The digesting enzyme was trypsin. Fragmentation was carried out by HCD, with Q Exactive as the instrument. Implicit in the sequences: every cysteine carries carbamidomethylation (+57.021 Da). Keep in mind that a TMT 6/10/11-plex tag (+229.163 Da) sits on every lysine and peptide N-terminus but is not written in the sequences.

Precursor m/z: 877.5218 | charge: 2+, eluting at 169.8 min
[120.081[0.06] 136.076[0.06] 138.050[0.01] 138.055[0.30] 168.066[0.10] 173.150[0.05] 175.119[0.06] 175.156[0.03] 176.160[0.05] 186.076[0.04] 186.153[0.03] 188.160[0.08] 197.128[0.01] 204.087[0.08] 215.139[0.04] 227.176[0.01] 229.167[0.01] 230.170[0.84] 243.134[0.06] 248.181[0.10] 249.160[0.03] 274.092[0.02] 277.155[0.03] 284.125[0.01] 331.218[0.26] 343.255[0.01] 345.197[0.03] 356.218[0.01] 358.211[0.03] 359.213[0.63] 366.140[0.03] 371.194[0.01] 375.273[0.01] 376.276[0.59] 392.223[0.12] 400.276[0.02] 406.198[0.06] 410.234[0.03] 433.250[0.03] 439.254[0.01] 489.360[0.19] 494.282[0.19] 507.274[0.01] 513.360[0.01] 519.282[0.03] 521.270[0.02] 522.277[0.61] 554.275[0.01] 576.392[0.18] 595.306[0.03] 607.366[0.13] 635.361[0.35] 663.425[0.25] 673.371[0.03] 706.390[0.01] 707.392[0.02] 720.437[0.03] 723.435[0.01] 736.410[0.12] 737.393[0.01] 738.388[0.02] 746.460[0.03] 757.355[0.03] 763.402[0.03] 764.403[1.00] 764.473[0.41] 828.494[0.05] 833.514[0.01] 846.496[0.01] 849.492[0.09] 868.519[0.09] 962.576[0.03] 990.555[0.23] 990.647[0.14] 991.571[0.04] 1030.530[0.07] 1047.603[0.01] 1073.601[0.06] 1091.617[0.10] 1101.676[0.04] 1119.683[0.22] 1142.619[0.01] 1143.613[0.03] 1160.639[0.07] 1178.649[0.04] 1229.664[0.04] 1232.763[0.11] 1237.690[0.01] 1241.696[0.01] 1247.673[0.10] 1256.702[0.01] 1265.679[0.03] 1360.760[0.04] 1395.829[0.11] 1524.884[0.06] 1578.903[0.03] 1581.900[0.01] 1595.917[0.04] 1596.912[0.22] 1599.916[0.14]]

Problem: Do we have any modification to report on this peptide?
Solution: None.

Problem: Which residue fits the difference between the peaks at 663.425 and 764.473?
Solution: With a residue mass of 101.048, threonine (T) matches the gap of 101.048.

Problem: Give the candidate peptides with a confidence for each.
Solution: {"EYIEIITSSIK": "99%"}

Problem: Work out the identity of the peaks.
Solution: 136.076 Imm-Y; 197.128 IT-H2O internal; 215.139 IT internal; 227.176 II internal; 230.170 tag ion; 243.134 IE internal; 249.160 YI-CO internal; 277.155 YI internal; 331.218 a1; 356.218 IEI internal; 359.213 b1; 376.276 y1; 406.198 YIE internal; 489.360 y2; 494.282 a2; 519.282 YIEI internal; 522.277 b2; 576.392 y3; 607.366 a3; 635.361 b3; 663.425 y4; 736.410 a4; 746.460 y5-H2O; 764.403 b4; 764.473 y5; 868.519 prec-H2O 2+; 990.647 y7; 1073.601 b7-H2O; 1091.617 b7; 1101.676 y8-H2O; 1119.683 y8; 1160.639 b8-H2O; 1178.649 b8; 1232.763 y9; 1237.690 a9; 1247.673 b9-H2O; 1265.679 b9; 1360.760 b10-H2O; 1395.829 y10

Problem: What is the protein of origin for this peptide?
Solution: Protein BRICK1 (BRK1, Q8WUW1), residues 20 to 30.

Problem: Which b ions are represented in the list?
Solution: b1, b2, b3, b4, b7, b8 and b9.